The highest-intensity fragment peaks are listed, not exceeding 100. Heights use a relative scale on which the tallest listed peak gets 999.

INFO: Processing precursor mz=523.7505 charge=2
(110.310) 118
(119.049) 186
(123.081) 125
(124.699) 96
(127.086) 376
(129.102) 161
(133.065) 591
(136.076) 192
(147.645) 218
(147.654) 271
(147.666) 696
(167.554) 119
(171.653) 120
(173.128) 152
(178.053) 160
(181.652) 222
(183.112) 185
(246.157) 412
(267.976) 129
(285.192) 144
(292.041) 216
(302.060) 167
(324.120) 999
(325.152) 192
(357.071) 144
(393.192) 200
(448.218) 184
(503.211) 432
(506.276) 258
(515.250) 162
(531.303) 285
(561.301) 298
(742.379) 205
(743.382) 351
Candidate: [Gln->pyro-Glu]-QVNSELM[Oxidation]AR
Match probability: 90%
Calculated monoisotopic mass: 1045.4862 Da; Intensity explained: 14%; Bond coverage: 4 of 8; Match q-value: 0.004; Order taken from the database: Q1-N3, S4-E5, A8-R9
Ions assigned:
246.157 → y2+
393.192 → y3+
506.276 → y4+
325.152 → b3+
183.112 → a2+

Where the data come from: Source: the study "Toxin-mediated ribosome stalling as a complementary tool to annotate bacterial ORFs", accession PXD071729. Biological source: Mycobacterium tuberculosis H37Rv. Proteolysis: trypsin. Measured on Orbitrap Eclipse.